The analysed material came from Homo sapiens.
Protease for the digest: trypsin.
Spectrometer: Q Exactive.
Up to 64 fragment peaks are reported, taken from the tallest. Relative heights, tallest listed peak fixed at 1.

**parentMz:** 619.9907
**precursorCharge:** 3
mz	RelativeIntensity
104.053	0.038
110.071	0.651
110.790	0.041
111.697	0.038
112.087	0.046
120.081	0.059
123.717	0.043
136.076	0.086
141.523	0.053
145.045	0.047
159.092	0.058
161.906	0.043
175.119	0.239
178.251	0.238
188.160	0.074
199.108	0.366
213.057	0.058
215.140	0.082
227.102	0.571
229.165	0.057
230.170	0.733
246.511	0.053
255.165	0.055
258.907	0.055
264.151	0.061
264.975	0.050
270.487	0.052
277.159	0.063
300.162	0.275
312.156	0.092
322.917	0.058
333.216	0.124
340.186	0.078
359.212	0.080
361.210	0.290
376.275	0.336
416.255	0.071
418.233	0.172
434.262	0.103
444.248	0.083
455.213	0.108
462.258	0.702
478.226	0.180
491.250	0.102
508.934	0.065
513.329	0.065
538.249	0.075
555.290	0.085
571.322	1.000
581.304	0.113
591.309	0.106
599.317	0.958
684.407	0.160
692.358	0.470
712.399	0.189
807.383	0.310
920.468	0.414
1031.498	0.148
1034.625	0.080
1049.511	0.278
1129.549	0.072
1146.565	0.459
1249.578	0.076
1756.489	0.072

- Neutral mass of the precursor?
  Taking the proton mass 1.00728 off the m/z and then multiplying by 3 gives 1856.950 Da.

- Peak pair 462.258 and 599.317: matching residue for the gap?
  The peaks are 137.059 apart, matching histidine (H) with residue mass 137.059.

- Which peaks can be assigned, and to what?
    175.119 y1
  478.226 y4
  591.309 y5
  692.358 y6
  807.383 y7
  920.468 y8
  1049.511 y9
  1146.565 y10
  361.210 b1
  462.258 b2
  599.317 b3
  300.162 b3++
  712.399 b4
  1031.498 y9-H2O
  444.248 b2-H2O
  581.304 b3-H2O
  333.216 a1
  434.262 a2
  571.322 a3
  684.407 a4
  199.108 internal PE-CO
  215.140 internal TL
  227.102 internal PE
  340.186 internal LPE
  455.213 internal PELD
  104.053 immonium M
  110.071 immonium H
  112.087 immonium R-NH3
  230.170 whole tag

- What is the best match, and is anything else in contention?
  (tmt)-MTHLPELDTLSSER (0.99)

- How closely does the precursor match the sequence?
  theoretical_mz=619.9908; error=-0.1 ppm.

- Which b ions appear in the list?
  b1, b2, b3 and b4.

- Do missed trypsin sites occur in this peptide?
  None present.